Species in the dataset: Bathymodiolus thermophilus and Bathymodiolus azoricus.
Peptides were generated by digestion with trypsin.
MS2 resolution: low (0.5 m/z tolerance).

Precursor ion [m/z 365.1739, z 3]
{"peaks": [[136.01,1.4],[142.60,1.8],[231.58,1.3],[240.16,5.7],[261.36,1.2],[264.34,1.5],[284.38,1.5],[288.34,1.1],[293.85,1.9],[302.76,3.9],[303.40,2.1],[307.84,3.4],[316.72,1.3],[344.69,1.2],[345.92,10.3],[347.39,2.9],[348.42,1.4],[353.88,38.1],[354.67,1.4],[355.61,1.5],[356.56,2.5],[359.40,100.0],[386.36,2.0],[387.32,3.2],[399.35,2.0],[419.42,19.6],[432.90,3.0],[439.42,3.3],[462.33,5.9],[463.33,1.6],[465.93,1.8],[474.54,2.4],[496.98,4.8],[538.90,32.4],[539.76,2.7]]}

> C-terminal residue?
Lysine [K].

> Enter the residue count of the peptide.
8 residues in total.

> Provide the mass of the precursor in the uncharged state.
A neutral mass of 1092.500 Da follows from (m/z − 1.00728) × 3.

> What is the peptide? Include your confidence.
1. QQFYQDHK - almost certain, 99%

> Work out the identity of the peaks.
prec-18^3	359.40
y6^2	419.42
y5^2	345.92
b2-17	240.16

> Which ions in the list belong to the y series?
y5 and y6.

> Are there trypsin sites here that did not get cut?
Zero.